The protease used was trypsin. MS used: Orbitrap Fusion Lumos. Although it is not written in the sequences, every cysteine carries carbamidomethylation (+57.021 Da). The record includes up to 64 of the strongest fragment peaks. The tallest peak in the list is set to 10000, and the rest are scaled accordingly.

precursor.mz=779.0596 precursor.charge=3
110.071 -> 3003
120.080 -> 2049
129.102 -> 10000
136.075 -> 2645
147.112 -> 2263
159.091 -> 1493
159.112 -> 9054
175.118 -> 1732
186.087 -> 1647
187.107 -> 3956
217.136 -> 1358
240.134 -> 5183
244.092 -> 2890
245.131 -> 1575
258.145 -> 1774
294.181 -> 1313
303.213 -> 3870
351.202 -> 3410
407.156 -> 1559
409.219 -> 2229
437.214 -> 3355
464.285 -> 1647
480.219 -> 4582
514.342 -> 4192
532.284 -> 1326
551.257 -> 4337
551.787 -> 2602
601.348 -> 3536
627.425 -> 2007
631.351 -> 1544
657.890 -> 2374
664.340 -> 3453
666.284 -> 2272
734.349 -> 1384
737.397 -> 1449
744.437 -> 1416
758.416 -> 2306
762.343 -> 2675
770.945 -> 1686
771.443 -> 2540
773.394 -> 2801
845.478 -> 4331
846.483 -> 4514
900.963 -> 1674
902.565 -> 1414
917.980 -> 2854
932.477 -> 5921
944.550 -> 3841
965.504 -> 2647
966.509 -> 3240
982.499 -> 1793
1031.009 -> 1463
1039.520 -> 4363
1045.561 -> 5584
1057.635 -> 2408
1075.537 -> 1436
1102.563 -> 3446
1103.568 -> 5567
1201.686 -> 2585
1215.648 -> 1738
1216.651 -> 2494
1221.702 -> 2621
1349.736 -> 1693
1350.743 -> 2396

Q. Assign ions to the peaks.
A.
m/z 147.112: y1 +K
m/z 294.181: y2 +F
m/z 351.202: y3 +G
m/z 464.285: y4 +L
m/z 737.397: y6 +SW
m/z 965.504: y8 +DI
m/z 1102.563: y9 +H
m/z 551.787: y9²⁺
m/z 1215.648: y10 +L
m/z 917.980: y15²⁺
m/z 982.499: y16²⁺ +E
m/z 1039.520: y17²⁺ +N
m/z 1103.568: y18²⁺ +K
m/z 258.145: b2 +EK
m/z 129.102: y1-H2O
m/z 1031.009: y17-NH3²⁺
m/z 240.134: b2-H2O
m/z 734.349: b12-H2O²⁺
m/z 407.156: int. NEY
m/z 110.071: imm H
m/z 120.080: imm F
m/z 136.075: imm Y
m/z 159.091: imm W
m/z 966.509: y8+i
m/z 1216.651: y10+i

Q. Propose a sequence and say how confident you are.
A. EKNEYVEN(+0.98)ILHDISWLGFK
Chance of being right: 85%
Other contenders: EKN(+0.98)EYVENILHDISWLGFK (confidence 5%)
The doubt is over which residue is modified.
Likely interfering peptide: SVANYSDTFEYLVTLVNDKR, charge 3, m/z 778.73; its peaks: y1 175.118, b2 187.107, y2 303.213, y4 532.284, y5 631.351, y6 744.437, y7 845.478, y8 944.550, y9 1057.635, y11 1349.736